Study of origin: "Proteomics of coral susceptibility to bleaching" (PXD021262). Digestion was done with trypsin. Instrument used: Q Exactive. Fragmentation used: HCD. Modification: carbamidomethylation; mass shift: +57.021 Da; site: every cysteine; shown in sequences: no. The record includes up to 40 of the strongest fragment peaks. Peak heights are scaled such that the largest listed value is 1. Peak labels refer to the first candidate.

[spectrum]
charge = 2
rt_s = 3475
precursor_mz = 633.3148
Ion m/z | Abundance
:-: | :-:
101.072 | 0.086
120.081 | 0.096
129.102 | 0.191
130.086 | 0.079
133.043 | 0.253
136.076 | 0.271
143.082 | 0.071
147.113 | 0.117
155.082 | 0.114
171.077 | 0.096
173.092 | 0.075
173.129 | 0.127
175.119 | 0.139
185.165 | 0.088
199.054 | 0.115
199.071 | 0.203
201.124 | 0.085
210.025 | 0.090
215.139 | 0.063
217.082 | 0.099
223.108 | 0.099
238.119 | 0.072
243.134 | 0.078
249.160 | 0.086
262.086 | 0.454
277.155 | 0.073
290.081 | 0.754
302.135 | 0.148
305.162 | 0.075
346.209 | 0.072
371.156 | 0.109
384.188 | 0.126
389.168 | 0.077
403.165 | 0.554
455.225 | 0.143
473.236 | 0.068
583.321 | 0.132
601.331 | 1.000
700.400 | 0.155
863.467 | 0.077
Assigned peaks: y1 +K 147.113; y3 +QA 346.209; y6 +PGT 601.331; y7 +V 700.400; y8 +Y 863.467; b2 +CE 290.081; b3 +L 403.165; y1-18 129.102; y1-17 130.086; y2-17 201.124; y6-18 583.321; a1 133.043; a2 262.086; internal PG 155.082; internal EL-28 215.139; internal EL 243.134; internal LY-28 249.160; internal LY 277.155; internal PGTQ 384.188; internal PGTQA 455.225; Imm-Q 101.072; Imm-Y 136.076
Call: CELYVPGTQAK
Match confidence: high, 99%
Error: +2.3 ppm; Cleavages seen: 6 of 10; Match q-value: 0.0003; Precursor neutral mass: 1264.615 Da; Residues the ladder does not order: C1-E2, P6-T8, Q9-A10